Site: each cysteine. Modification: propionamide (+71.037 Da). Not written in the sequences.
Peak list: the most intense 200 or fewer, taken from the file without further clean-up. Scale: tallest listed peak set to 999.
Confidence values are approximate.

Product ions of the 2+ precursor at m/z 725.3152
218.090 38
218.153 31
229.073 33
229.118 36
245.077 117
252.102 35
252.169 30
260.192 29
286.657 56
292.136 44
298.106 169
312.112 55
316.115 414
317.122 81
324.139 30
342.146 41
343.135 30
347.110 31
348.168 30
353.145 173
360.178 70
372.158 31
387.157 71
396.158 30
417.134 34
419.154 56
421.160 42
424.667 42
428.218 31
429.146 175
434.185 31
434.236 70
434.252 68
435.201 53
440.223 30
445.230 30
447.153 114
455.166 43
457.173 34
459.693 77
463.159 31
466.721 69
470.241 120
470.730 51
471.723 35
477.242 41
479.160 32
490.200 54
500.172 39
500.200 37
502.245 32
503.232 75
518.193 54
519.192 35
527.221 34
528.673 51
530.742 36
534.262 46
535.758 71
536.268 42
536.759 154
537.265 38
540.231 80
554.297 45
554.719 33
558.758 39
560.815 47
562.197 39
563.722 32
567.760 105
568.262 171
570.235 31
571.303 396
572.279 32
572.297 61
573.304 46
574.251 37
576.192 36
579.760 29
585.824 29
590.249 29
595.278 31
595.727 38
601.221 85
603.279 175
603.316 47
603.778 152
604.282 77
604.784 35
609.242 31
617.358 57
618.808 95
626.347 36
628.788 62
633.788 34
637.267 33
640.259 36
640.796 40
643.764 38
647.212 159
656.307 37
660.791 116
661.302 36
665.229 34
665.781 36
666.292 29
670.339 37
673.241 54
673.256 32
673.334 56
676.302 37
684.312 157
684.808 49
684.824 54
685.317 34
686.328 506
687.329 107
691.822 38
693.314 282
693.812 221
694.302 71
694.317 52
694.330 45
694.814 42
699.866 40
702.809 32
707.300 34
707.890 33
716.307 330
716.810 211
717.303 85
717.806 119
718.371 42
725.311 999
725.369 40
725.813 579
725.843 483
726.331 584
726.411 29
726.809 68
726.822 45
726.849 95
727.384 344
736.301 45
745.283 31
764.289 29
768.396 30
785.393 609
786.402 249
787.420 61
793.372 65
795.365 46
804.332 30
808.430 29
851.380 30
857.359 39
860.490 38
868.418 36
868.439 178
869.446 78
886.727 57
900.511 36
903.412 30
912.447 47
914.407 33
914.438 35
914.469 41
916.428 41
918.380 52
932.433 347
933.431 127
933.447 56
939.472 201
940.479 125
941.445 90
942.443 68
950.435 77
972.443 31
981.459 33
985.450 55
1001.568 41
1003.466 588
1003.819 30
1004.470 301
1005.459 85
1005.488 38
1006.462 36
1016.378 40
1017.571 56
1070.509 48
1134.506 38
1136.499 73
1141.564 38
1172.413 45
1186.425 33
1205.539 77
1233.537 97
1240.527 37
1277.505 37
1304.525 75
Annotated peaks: 245.077 (b_2+); 260.192 (y_2+); 298.106 (b_3-H2O+); 312.112 (int HC); 316.115 (b_3+); 421.160 (int AMAM[+15.9949]); 429.146 (b_4-H2O+); 434.236 (y_3+); 447.153 (b_4+); 466.721 (y_7++); 470.241 (y_8-CH4SO++); 490.200 (a_5+); 500.172 (b_5-H2O+); 502.245 (y_8++); 518.193 (b_5+); 519.192 (b_5+ iso1); 535.758 (y_9-CH4SO++); 558.758 (y_9-H2O++); 567.760 (y_9++); 571.303 (y_4+); 595.727 (b_10++); 603.279 (y_10++); 603.778 (y_10++ iso1); 604.282 (y_10++ iso2); 604.784 (y_10++ iso3); 628.788 (y_11-CH4SO++); 647.212 (b_6-H2O+); 660.791 (y_11++); 665.229 (b_6+); 686.328 (y_5+); 687.329 (y_5+ iso1); 693.314 (precursor-CH4SO++); 693.812 (precursor-CH4SO++ iso1); 694.317 (precursor-CH4SO++ iso2); 694.814 (precursor-CH4SO++ iso3); 716.307 (precursor-H2O++); 716.810 (precursor-H2O++ iso1); 725.311 (precursor++); 725.813 (precursor++ iso1); 736.301 (a_7+); 764.289 (b_7+); 785.393 (y_6+); 786.402 (y_6+ iso1); 868.439 (y_7-CH4SO+); 869.446 (y_7-CH4SO+ iso1); 914.438 (y_7-H2O+); 932.433 (y_7+); 933.431 (y_7+ iso1); 939.472 (y_8-CH4SO+); 940.479 (y_8-CH4SO+ iso1); 985.450 (y_8-H2O+); 1003.466 (y_8+); 1004.470 (y_8+ iso1); 1016.378 (b_9+); 1070.509 (y_9-CH4SO+); 1134.506 (y_9+); 1172.413 (b_10-H2O+); 1205.539 (y_10+)
Match: EDAMAM[+15.9949]VDHCLK
Conf.: 0.99
Runners-up: none close
Calculated monoisotopic mass: 1448.6098 Da | Precursor error: +4.2 ppm | Intensity explained: 54% | Bond coverage: 10 of 11 | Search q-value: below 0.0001 | Protein's organism: Homo sapiens | Precursor neutral mass: 1448.616 Da | Order taken from the database: L11-K12

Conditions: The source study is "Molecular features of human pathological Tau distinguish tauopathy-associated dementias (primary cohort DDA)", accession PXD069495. The sample was sourced from Homo sapiens. Sample details: material: cerebral cortex; clinical group: chronic traumatic encephalopathy; extract: sarkosyl-insoluble fraction. The sample was digested using trypsin. These spectra were measured on timsTOF Pro.